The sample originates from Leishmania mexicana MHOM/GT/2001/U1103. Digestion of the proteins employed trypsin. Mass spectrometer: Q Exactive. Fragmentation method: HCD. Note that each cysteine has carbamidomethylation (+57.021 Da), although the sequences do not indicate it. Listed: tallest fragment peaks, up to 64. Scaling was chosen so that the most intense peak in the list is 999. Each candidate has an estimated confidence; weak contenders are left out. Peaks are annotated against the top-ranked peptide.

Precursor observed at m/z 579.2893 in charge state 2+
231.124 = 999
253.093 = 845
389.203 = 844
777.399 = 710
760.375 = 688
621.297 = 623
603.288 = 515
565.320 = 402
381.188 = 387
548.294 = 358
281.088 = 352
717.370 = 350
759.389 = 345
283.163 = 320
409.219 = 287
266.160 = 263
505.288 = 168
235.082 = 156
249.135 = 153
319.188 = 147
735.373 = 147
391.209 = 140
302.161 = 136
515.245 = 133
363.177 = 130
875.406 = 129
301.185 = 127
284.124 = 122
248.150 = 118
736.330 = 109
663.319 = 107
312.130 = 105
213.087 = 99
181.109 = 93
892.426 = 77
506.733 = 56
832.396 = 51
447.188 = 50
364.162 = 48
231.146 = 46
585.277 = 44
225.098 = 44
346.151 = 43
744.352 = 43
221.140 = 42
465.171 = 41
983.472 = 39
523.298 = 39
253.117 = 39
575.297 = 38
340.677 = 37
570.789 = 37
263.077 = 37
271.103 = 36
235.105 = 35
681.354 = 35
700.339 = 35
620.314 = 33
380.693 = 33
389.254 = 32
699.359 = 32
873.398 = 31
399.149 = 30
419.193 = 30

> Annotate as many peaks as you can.
213.087,internal DP
225.098,internal HD-CO
248.150,b2-H2O
249.135,b2-NH3
253.093,internal HD
266.160,b2
283.163,y4^2
284.124,internal PDA
340.677,y5^2
363.177,b3-H2O
364.162,b3-NH3
380.693,y6-NH3^2
381.188,b3
389.203,y6^2
391.209,internal AYR
399.149,internal DPDA
447.188,internal PDAY
465.171,internal HDPD
506.733,y8-NH3^2
515.245,y8^2
548.294,y4-NH3
565.320,y4
603.288,internal PDAYR
663.319,y5-NH3
759.389,y6-H2O
760.375,y6-NH3
777.399,y6
875.406,y7-NH3
892.426,y7
983.472,b8

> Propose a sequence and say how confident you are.
KHDPDAYRR
Reliability: 90%
Runners-up: none

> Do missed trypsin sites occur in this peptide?
Number missed: 2, directly after K1 and R8.

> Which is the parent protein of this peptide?
Microtubule-associated protein (LMXM_05_0380, E9AKE4), residues 66 to 74.

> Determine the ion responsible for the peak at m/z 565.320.
m/z 565.320 corresponds to y4, i.e. the last 4 residues (AYRR), charge 1+.